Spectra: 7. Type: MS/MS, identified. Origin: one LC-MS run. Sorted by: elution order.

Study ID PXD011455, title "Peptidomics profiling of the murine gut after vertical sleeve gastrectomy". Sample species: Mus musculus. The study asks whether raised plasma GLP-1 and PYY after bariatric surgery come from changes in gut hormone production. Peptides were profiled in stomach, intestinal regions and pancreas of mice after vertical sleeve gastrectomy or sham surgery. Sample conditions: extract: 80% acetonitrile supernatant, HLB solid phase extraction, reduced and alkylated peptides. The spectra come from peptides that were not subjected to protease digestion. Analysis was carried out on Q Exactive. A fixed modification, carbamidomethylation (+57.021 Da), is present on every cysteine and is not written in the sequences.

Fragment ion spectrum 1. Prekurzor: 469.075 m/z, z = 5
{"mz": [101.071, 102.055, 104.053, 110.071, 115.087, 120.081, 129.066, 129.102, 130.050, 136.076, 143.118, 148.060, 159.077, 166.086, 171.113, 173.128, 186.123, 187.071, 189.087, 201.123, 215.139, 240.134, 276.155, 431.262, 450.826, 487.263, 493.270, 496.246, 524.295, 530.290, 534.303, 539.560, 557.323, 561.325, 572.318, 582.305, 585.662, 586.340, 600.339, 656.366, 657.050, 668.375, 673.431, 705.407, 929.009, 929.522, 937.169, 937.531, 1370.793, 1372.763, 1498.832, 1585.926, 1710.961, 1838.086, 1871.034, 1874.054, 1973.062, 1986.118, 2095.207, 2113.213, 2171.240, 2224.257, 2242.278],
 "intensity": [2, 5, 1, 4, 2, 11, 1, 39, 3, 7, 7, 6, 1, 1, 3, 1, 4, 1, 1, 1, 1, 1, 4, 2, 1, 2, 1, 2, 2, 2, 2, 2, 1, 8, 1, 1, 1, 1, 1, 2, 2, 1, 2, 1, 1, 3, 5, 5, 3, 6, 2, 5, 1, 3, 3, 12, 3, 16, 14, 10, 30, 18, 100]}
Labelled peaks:
- 148.060: y1
- 276.155: y2
- 673.431: y6
- 1370.793: y12
- 1585.926: y14
- 1986.118: y18
- 705.407: y19+++
- 2171.240: y20
- 2242.278: y21
- 171.113: b2
- 130.050: y1-H2O
- 2224.257: y21-H2O
- 143.118: a2
- 129.066: internal AG
- 159.077: internal GE-CO
- 173.128: internal LS-CO
- 186.123: internal GK
- 187.071: internal GE
- 201.123: internal LS
- 215.139: internal TL
- 101.071: Q immonium
- 102.055: E immonium
Assignment: VAGKGETLSKAQKQELGKLVKE, probability 0.90
Explained intensity: 56%
Cleavages seen: 9 of 21

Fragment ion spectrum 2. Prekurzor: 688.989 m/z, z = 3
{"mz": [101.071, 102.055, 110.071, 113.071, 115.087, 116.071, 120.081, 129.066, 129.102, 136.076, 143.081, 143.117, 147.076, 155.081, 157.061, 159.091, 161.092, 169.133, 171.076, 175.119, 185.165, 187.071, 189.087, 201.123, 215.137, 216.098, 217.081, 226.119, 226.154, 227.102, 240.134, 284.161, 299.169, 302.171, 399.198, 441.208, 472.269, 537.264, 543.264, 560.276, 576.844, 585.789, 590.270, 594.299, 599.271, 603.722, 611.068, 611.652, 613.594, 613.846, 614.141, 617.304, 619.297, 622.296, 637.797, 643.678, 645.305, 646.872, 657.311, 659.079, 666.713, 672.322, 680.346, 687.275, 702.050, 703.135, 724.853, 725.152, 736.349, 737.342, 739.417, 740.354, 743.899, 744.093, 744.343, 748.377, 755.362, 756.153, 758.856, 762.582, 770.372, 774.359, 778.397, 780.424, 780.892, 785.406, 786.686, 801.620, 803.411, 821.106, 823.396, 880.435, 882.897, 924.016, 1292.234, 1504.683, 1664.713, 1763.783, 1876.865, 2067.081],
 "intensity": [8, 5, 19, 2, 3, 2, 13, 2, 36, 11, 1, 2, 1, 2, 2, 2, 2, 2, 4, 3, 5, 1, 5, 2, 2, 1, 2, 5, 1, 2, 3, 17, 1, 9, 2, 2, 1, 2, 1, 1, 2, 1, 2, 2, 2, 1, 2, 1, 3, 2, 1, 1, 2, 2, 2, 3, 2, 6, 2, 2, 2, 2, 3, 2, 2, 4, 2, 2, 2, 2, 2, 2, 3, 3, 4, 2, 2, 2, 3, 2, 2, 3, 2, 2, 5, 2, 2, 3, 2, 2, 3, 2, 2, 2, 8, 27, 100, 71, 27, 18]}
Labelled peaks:
- 175.119: y1
- 560.276: y4
- 617.304: y5
- 537.264: y9++
- 645.305: y11++
- 1504.683: y13
- 1664.713: y14
- 1763.783: y15
- 1876.865: y16
- 189.087: b2
- 302.171: b3
- 171.076: b2-H2O
- 284.161: b3-H2O
- 543.264: b5-H2O
- 744.343: b14-H2O++
- 161.092: a2
- 187.071: internal EG
- 215.137: internal TI
- 216.098: internal NT
- 217.081: internal SE
- 101.071: Q immonium
- 102.055: E immonium
- 159.091: W immonium
Assignment: STIVCNTSEGGRWGQEQR, probability 0.99
Explained intensity: 53%
Cleavages seen: 9 of 17
Protein's organism: Mus musculus

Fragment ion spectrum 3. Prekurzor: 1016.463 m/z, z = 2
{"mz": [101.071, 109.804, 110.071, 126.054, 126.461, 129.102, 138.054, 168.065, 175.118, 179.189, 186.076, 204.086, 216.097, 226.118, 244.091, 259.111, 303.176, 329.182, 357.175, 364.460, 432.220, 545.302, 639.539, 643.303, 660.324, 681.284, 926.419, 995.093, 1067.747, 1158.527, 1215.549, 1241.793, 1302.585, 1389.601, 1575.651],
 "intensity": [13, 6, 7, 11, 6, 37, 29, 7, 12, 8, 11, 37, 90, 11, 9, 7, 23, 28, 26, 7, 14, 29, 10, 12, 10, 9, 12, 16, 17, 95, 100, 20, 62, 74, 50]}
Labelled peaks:
- 175.118: y1
- 303.176: y2
- 432.220: y3
- 545.302: y4
- 660.324: y5
- 1158.527: y10
- 1215.549: y11
- 1302.585: y12
- 1389.601: y13
- 216.097: b2
- 329.182: b3
- 643.303: b6
- 244.091: internal QD
- 357.175: internal LQD
- 101.071: Q immonium
Assignment: SQLQDASSGPGTNEDLEQR, probability 0.99
Explained intensity: 65%
Cleavages seen: 11 of 18
Protein's organism: Mus musculus

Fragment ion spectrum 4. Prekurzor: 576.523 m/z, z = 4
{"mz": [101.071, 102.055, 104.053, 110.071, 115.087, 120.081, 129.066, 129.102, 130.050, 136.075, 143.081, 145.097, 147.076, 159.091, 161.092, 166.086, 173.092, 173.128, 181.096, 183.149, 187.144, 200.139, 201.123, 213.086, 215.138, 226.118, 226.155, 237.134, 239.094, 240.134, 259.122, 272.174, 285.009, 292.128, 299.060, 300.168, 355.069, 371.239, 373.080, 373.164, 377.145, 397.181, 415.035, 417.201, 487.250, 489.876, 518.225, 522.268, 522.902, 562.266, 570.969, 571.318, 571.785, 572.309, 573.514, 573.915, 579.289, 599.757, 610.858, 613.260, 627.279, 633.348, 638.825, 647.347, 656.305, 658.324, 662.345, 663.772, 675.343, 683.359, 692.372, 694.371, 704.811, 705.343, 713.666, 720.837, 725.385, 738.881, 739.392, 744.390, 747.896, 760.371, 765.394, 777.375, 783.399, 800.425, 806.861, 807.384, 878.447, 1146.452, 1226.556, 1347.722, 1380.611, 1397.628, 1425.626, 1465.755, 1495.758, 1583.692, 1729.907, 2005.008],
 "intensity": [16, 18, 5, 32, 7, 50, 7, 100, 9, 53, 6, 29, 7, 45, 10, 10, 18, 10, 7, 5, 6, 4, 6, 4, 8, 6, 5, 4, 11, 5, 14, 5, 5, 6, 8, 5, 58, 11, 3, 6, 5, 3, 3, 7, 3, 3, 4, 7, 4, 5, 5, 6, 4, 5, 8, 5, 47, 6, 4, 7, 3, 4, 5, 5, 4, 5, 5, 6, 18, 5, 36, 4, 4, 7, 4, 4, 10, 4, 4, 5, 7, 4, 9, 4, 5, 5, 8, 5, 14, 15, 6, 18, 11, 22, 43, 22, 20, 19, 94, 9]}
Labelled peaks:
- 166.086: y1
- 522.268: y4
- 579.289: y5
- 692.372: y6
- 878.447: y7
- 173.092: b2
- 518.225: b9++
- 599.757: b10++
- 1425.626: b12
- 377.145: y3-NH3
- 562.266: y5-NH3
- 675.343: y6-NH3
- 226.118: b3-H2O
- 704.811: b12-NH3++
- 145.097: a2
- 300.168: internal GKN
- 101.071: Q immonium
- 110.071: H immonium
- 120.081: F immonium
- 136.075: Y immonium
- 159.091: W immonium
Assignment: TAAHCHNDKYQVWLGKNNF, probability 0.90
Explained intensity: 36%
Cleavages seen: 8 of 18

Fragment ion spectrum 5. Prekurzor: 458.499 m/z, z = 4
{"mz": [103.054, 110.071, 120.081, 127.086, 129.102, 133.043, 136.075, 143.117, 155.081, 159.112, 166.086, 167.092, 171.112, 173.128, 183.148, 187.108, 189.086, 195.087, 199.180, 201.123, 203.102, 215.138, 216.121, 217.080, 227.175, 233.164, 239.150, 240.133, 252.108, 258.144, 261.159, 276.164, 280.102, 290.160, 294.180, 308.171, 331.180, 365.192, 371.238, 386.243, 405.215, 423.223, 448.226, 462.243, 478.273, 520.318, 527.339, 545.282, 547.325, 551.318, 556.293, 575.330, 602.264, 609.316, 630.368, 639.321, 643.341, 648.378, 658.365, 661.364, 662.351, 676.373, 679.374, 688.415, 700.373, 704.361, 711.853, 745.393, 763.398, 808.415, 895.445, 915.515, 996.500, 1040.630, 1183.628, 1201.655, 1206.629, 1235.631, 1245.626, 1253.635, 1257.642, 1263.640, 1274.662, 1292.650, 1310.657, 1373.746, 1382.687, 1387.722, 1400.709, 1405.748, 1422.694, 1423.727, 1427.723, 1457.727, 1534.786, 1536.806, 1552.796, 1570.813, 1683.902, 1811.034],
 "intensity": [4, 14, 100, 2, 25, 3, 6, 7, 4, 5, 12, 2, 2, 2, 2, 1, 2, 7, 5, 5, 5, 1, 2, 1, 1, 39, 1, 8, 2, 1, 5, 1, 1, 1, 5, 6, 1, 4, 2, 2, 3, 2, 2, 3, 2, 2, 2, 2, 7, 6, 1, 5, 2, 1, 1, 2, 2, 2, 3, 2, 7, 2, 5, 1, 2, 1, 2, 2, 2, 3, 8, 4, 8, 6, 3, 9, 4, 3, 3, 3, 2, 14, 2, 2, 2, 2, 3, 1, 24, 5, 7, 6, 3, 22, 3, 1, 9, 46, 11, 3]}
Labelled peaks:
- 166.086: y1
- 294.180: y2
- 423.223: y3
- 551.318: y4
- 276.164: y4++
- 679.374: y5
- 808.415: y6
- 895.445: y7
- 448.226: y7++
- 996.500: y8
- 1206.629: y10
- 1263.640: y11
- 1400.709: y12
- 1457.727: y13
- 1570.813: y14
- 1683.902: y15
- 261.159: b2
- 405.215: y3-H2O
- 661.364: y5-H2O
- 662.351: y5-NH3
- 331.180: y5-H2O++
- 1245.626: y11-H2O
- 1382.687: y12-H2O
- 1552.796: y14-H2O
- 233.164: a2
- 127.086: internal GP-CO
- 143.117: internal LG-CO
- 155.081: internal GP
- 167.092: internal GH-CO
- 171.112: internal LG
- 189.086: internal TS
- 195.087: internal GH
- 199.180: internal IL-CO
- 215.138: internal LT
- 217.080: internal SE
- 227.175: internal IL
- 240.133: internal KE-H2O
- 252.108: internal GHG
- 258.144: internal KE
- 308.171: internal LGH
- 365.192: internal LGHG
- 110.071: H immonium
- 120.081: F immonium
Assignment: FILGHGPLTSEQKEKF, probability 0.99
Explained intensity: 69%
Cleavages seen: 14 of 15
Protein's organism: Mus musculus

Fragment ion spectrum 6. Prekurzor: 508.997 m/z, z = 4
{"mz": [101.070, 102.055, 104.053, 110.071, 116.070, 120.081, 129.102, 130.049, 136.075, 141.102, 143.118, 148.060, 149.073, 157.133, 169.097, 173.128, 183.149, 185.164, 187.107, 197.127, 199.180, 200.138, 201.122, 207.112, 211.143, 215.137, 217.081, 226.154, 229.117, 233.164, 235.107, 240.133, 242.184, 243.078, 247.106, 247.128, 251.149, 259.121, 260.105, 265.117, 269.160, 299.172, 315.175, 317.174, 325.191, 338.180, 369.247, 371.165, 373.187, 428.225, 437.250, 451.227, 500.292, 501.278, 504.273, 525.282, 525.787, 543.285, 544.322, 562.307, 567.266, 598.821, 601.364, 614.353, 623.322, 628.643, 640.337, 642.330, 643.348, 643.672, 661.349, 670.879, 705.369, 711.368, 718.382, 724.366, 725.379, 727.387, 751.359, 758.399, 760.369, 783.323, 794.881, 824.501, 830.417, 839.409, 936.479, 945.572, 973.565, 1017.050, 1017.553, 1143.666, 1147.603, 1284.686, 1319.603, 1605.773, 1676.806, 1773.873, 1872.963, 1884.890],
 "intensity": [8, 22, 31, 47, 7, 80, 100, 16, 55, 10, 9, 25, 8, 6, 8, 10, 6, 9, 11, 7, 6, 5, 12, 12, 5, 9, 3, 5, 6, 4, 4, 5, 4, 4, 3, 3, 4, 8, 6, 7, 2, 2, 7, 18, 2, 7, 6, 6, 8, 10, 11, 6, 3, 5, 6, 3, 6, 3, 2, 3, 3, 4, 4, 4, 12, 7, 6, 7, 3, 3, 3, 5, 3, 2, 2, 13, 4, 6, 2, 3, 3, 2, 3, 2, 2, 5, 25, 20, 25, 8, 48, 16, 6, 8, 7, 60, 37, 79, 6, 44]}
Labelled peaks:
- 428.225: y3
- 567.266: y8++
- 1319.603: y9
- 724.366: y10++
- 1676.806: y13
- 1773.873: y14
- 260.105: b2
- 1605.773: b13
- 751.359: y11-NH3++
- 1884.890: y15-NH3
- 243.078: b2-NH3
- 794.881: b13-NH3++
- 101.070: Q immonium
- 104.053: M immonium
- 120.081: F immonium
- 136.075: Y immonium
Assignment: MQPASAKWYDRRDYVF, probability 0.90
Explained intensity: 36%
Cleavages seen: 6 of 15
Protein's organism: Mus musculus

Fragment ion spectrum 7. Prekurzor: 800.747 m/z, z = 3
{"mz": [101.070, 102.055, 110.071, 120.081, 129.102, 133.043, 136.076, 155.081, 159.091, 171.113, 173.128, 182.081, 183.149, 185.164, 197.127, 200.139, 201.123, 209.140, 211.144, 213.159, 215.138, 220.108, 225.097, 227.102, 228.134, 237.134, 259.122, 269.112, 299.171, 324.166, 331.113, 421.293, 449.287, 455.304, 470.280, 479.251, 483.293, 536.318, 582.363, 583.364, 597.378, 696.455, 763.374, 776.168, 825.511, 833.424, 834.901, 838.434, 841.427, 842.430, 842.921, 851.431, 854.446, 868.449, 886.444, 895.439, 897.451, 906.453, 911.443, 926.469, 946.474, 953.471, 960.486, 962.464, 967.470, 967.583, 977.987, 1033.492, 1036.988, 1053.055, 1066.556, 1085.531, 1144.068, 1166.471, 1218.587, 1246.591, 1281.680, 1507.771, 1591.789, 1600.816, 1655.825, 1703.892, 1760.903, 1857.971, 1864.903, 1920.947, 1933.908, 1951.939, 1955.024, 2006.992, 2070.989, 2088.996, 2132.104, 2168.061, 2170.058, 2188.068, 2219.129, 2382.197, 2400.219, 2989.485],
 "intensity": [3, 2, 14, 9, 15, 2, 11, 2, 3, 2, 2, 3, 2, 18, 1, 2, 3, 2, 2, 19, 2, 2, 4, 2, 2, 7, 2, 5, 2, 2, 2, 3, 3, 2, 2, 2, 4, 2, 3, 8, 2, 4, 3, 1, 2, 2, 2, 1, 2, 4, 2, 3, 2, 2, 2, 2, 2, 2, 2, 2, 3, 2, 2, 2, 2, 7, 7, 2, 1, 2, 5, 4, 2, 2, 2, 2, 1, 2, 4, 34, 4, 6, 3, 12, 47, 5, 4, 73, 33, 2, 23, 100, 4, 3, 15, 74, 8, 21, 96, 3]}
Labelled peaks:
- 182.081: y1
- 269.112: y2
- 479.251: y4
- 926.469: y7
- 1864.903: y14
- 1951.939: y15
- 2088.996: y16
- 2188.068: y17
- 1144.068: y18++
- 213.159: b2
- 449.287: b4
- 536.318: b5
- 897.451: b14++
- 2132.104: b17
- 1066.556: b17++
- 2219.129: b18
- 1933.908: y15-H2O
- 967.470: y15-H2O++
- 2070.989: y16-H2O
- 2170.058: y17-H2O
- 1085.531: y17-H2O++
- 185.164: a2
- 421.293: a4
- 2400.219: precursor
- 173.128: internal IS-CO
- 183.149: internal PI-CO
- 201.123: internal IS
- 209.140: internal VH-CO
- 211.144: internal PI
- 225.097: internal HS
- 237.134: internal VH
- 324.166: internal VHS
- 101.070: Q immonium
- 102.055: E immonium
- 110.071: H immonium
- 136.076: Y immonium
- 159.091: W immonium
Assignment: IVVHSPSRPWWERYQPISY, probability 0.99
Explained intensity: 68%
Cleavages seen: 10 of 18
Protein's organism: Mus musculus